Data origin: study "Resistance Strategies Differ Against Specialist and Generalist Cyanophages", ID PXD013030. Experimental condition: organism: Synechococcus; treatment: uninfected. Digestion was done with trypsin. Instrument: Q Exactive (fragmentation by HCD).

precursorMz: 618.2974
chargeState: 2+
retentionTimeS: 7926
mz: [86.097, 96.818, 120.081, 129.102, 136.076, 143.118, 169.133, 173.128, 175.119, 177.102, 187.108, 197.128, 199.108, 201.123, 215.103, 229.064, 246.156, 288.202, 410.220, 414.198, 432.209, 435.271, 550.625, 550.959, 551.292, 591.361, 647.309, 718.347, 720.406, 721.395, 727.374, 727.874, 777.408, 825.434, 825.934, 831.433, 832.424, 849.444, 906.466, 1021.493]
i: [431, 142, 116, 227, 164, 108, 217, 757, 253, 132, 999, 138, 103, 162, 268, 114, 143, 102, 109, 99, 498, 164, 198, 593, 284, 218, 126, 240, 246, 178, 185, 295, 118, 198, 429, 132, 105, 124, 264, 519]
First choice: DVDGEEGVFLR (99%)
Mods: none | Chemical formula: C53H82N14O20 | Precursor mass error: -2.2 ppm | Backbone bonds with an ion: 8 of 10 | Precursor neutral mass: 1234.580 Da | Order not fixed by the main ion series: D1-V2, G7-V8
Interpreted peaks: 187.11 (a2); 1021.49 (y9); 86.10 (imm. L/I); 215.10 (b2); 906.47 (y8); 175.12 (y1); 720.41 (y6); 591.36 (y5); 435.27 (y3); 831.43 (y7-H2O); 849.44 (y7); 120.08 (imm. F); 832.42 (y7-NH3); 288.20 (y2)